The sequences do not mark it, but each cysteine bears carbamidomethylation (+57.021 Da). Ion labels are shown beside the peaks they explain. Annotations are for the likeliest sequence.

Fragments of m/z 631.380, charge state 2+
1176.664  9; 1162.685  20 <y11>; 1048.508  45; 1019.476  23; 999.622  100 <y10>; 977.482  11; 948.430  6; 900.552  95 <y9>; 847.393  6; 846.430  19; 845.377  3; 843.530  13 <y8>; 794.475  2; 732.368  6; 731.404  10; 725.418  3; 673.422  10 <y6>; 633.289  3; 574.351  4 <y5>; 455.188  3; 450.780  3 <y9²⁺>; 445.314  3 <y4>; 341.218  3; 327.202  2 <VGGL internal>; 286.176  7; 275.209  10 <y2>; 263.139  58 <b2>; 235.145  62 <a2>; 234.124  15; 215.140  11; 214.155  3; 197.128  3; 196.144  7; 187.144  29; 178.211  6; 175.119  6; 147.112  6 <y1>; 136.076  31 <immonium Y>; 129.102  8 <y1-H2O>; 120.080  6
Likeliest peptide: VYVGGLVEGIKK
P(correct): 0.99
Alternative assignments: nothing close
Calculated mass: 1260.7442 Da | Share of listed intensity explained: 63% | Backbone bonds with an ion: 9 of 11 | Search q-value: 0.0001 | Observed mass: 1260.745 Da

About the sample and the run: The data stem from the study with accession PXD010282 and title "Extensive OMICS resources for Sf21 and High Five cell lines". Species in the dataset: Spodoptera frugiperda and Trichoplusia ni. The proteins underwent trypsin digestion. Processing: isotope clusters collapsed and converted to charge 1; other peaks left as measured.